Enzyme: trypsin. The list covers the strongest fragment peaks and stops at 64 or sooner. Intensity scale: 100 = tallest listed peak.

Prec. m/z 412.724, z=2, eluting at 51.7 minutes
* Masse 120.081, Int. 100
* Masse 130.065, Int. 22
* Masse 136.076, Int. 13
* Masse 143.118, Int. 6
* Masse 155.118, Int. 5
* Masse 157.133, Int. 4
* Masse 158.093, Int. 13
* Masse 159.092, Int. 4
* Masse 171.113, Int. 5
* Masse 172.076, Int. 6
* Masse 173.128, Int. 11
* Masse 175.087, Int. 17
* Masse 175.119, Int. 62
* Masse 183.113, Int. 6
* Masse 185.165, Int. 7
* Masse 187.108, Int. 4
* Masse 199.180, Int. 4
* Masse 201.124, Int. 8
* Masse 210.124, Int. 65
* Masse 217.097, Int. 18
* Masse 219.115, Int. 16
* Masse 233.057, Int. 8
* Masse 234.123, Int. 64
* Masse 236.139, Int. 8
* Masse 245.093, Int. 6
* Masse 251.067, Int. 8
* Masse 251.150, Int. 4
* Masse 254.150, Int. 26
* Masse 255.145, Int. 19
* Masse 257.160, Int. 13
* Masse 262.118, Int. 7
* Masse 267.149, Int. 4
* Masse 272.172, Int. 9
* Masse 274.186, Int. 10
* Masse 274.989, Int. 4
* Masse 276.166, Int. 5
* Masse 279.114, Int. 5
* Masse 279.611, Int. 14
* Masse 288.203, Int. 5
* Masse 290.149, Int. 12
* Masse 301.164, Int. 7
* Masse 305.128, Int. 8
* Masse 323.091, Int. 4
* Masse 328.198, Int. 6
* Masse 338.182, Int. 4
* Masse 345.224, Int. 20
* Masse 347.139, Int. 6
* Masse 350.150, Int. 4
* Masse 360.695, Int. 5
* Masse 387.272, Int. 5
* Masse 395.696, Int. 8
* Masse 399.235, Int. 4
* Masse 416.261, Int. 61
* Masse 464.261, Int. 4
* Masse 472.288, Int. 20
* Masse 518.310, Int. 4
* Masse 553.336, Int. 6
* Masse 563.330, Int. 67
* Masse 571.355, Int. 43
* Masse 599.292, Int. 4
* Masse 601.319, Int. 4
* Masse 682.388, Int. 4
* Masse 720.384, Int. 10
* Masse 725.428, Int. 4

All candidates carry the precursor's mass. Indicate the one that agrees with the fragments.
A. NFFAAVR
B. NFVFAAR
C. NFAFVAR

Which one? A, NFFAAVR. Ion matches (b and y): 6 for A, 4 for B and 4 for C.

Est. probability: 99%
Ions assigned: 120.081 [Imm-F], 143.118 [int AV-CO], 158.093 [y1-NH3], 171.113 [int AV], 175.119 [y1], 234.123 [a2], 245.093 [b2-NH3], 257.160 [y2-NH3], 262.118 [b2], 274.186 [y2], 290.149 [int FAA], 328.198 [y3-NH3], 345.224 [y3], 399.235 [y4-NH3], 416.261 [y4], 563.330 [y5]